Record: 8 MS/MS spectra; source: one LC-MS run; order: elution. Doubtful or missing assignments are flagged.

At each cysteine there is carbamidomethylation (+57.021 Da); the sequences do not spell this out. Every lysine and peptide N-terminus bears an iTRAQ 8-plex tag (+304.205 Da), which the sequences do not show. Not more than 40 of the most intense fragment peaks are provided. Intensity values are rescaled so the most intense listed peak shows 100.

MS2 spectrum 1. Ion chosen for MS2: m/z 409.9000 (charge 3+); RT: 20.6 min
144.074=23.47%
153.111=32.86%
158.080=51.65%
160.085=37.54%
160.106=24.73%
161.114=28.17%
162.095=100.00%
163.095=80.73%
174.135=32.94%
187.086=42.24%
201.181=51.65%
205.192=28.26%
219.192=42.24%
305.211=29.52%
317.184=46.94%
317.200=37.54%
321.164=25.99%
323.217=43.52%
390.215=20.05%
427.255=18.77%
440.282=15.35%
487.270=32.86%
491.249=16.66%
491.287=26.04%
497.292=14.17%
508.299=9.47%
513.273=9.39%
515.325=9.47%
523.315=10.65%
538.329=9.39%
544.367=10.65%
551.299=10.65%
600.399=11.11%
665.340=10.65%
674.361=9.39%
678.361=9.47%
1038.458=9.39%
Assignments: 390.215 y4, 487.270 y5, 491.287 b1, 305.211 cleaved tag
Sequence: WIHPASGR
Est. probability: 50%
Neutral mass: 1226.678 Da

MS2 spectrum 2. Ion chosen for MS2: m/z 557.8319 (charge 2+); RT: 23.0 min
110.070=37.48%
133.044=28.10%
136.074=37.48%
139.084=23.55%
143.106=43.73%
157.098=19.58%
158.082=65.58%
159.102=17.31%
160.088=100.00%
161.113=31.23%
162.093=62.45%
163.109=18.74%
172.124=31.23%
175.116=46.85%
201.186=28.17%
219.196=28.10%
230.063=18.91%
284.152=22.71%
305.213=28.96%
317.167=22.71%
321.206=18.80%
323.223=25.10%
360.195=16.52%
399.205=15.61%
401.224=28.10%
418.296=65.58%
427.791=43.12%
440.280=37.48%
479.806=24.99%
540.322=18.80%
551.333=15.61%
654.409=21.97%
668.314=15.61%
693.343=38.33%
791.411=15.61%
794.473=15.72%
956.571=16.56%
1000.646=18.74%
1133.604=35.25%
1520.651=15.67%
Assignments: -
Sequence: unassigned
Neutral mass: 1113.649 Da

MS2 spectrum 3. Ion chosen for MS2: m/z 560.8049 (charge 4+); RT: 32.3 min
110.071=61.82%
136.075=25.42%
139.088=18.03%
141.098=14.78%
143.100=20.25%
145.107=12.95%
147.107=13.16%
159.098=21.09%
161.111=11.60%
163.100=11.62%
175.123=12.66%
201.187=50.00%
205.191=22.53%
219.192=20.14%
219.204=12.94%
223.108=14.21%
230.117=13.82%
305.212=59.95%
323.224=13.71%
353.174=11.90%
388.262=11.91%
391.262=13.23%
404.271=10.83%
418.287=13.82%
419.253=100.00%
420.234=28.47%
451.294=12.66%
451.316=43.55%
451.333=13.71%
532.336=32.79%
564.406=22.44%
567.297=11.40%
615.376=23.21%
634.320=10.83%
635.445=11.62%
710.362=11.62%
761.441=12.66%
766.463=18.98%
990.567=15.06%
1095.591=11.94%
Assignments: -
Sequence: not identified
Neutral mass: 2239.190 Da

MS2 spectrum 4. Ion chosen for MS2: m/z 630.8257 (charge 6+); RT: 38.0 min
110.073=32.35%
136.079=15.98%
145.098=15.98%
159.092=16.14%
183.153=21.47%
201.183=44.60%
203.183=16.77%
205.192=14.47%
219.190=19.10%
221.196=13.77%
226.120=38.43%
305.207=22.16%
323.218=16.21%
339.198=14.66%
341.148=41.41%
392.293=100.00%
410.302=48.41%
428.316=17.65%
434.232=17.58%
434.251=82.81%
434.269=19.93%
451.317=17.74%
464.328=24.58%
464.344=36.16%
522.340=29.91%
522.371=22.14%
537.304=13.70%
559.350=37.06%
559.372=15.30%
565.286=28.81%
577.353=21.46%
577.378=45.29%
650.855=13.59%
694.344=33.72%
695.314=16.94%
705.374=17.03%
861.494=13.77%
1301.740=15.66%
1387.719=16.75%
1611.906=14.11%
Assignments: -
Sequence: no peptide assigned
Neutral mass: 3778.911 Da

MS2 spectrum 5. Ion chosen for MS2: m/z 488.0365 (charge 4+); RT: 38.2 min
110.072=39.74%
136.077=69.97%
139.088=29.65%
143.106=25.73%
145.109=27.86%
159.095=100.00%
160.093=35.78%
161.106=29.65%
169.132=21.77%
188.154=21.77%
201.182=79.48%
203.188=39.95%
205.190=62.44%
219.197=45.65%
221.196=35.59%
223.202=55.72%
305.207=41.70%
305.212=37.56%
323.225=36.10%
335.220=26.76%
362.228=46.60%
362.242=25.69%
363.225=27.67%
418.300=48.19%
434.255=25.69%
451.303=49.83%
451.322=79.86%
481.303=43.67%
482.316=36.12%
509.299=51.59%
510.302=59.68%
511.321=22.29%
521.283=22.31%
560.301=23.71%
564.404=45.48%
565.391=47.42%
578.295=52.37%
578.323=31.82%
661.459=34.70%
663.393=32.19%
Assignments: -
Sequence: no reliable match
Neutral mass: 1948.117 Da

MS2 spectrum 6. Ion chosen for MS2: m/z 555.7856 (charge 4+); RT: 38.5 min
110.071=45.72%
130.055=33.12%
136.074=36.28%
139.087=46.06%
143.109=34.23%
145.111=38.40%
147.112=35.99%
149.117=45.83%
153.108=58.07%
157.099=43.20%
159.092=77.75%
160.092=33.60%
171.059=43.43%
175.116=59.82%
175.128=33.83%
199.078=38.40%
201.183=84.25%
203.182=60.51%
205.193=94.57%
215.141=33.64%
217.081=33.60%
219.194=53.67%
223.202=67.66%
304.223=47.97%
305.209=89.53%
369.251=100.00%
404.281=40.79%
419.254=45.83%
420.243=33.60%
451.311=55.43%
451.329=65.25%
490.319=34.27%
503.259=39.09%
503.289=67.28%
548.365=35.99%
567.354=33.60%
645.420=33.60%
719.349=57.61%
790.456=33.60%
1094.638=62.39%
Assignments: -
Sequence: unidentified
Neutral mass: 2219.113 Da

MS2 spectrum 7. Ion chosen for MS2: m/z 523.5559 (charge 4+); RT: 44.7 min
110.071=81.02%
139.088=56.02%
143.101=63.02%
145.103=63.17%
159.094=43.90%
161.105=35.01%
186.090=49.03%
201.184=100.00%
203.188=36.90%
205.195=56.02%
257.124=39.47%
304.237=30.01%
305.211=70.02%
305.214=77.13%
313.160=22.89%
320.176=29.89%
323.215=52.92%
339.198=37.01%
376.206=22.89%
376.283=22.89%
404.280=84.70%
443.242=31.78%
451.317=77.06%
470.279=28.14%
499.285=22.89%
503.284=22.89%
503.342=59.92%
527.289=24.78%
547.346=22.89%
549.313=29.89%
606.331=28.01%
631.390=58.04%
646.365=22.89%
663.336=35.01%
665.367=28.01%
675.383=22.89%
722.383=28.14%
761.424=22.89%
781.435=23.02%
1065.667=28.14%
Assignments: -
Sequence: unidentified
Neutral mass: 2090.194 Da

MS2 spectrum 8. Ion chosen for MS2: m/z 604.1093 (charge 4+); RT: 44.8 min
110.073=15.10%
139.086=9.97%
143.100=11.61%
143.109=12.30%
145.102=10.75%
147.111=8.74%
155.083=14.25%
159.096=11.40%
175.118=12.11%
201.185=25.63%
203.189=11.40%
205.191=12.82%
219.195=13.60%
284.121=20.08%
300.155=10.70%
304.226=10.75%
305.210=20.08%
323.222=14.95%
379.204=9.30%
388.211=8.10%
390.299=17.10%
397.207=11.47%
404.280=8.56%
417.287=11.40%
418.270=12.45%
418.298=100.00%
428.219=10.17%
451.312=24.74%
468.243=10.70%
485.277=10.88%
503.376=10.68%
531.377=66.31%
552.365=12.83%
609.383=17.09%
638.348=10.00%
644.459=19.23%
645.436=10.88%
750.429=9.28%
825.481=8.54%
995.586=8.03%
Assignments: -
Sequence: none found
Neutral mass: 2412.408 Da

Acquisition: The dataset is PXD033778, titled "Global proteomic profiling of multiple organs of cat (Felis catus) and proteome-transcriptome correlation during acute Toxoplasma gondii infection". Source species: Felis catus. Sample conditions: time: 7 days post-infection. The digestion used trypsin. The spectra were recorded on TripleTOF 5600.